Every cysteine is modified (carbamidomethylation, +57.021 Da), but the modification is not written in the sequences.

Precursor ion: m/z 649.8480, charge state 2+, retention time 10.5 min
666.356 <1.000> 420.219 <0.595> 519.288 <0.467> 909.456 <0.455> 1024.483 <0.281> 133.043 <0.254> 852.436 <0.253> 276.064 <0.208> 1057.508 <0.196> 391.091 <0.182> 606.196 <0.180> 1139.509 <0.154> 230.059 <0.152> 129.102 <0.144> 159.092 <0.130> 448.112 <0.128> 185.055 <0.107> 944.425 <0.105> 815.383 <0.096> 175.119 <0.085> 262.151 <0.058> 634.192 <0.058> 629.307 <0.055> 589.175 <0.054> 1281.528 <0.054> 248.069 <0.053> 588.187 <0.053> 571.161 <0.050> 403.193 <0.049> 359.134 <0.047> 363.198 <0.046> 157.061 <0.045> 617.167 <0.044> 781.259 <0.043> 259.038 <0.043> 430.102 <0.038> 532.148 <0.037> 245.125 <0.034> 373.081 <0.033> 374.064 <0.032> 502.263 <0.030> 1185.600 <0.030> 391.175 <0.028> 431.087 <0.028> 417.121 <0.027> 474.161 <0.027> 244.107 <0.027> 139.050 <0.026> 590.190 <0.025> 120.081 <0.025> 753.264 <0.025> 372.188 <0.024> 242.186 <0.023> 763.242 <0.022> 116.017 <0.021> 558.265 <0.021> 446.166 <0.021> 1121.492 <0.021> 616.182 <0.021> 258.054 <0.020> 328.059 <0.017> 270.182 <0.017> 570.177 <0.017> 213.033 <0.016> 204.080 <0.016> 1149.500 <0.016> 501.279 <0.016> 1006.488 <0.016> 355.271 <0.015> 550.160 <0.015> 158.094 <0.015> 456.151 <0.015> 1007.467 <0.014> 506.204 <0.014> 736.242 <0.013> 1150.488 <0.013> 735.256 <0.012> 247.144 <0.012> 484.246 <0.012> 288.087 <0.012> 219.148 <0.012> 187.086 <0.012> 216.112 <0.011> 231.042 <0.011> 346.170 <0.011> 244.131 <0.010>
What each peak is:
175.119,y1
558.265,y4
629.307,y5
815.383,y6
944.425,y7
1057.508,y8
1185.600,y9
242.186,b2
355.271,b3
158.094,y1-NH3
159.092,immonium W
Peptide candidates: {"LKLEWAYGYR": "90%"}
Modifications: none; Backbone bonds with an ion: 7 of 9; Residues the ladder does not order: Y7-Y9

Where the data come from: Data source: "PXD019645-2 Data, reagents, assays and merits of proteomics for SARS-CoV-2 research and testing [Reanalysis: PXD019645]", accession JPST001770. Proteins were proteolysed with trypsin. MS instrument: Orbitrap Fusion Lumos.